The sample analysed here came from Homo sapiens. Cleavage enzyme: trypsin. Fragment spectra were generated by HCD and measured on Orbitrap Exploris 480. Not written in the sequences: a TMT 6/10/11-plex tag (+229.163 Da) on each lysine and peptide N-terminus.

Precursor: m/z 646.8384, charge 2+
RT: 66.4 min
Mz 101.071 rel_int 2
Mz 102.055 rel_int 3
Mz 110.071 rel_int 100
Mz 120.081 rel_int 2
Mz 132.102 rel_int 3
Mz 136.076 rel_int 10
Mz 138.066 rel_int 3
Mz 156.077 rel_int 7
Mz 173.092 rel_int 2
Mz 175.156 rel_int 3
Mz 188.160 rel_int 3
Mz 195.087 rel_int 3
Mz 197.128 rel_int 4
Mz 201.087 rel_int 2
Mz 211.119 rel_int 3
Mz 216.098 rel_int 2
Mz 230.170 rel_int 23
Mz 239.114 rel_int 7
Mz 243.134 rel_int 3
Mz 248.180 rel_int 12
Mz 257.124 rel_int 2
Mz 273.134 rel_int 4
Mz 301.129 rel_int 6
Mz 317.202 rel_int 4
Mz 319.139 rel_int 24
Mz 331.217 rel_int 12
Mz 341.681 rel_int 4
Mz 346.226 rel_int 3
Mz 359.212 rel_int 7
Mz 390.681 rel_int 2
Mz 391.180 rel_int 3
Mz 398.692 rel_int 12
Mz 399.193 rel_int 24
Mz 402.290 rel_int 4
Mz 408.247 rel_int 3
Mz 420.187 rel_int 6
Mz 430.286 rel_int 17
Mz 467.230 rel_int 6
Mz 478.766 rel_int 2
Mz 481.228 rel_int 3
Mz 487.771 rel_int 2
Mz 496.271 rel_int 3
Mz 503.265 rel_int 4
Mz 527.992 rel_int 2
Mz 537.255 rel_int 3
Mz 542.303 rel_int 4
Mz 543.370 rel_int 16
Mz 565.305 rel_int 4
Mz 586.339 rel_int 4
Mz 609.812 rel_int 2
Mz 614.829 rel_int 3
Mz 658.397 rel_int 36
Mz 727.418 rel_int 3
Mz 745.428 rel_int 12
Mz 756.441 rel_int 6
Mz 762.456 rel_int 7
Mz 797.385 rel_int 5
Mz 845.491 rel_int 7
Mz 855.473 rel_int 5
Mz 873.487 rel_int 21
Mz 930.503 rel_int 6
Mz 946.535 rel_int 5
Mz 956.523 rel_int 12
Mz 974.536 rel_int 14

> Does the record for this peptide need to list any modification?
No, there is none to report.

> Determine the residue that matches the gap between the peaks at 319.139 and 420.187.
The gap equals 101.048 and corresponds to threonine (T), which has a residue mass of 101.048.

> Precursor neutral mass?
Neutral mass: 1291.662 Da; formula: (m/z − 1.00728) × 2.

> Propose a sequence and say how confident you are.
TVIDSQTHY - 99%

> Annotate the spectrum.
101.07 -> immonium Q, 110.07 -> immonium H, 136.08 -> immonium Y, 211.12 -> internal-TH-CO, 216.10 -> internal-SQ, 230.17 -> intact tag, 239.11 -> internal-TH, 301.13 -> y2-H2O, 319.14 -> y2, 331.22 -> b1, 402.29 -> a2, 420.19 -> y3, 430.29 -> b2, 543.37 -> b3, 658.40 -> b4, 727.42 -> b5-H2O, 745.43 -> b5, 845.49 -> a6, 855.47 -> b6-H2O, 873.49 -> b6, 946.54 -> a7, 956.52 -> b7-H2O, 974.54 -> b7

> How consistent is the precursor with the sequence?
Taking 646.8378 as the calculated m/z, the error equals +0.9 ppm.

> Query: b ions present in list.
b1, b2, b3, b4, b5, b6 and b7.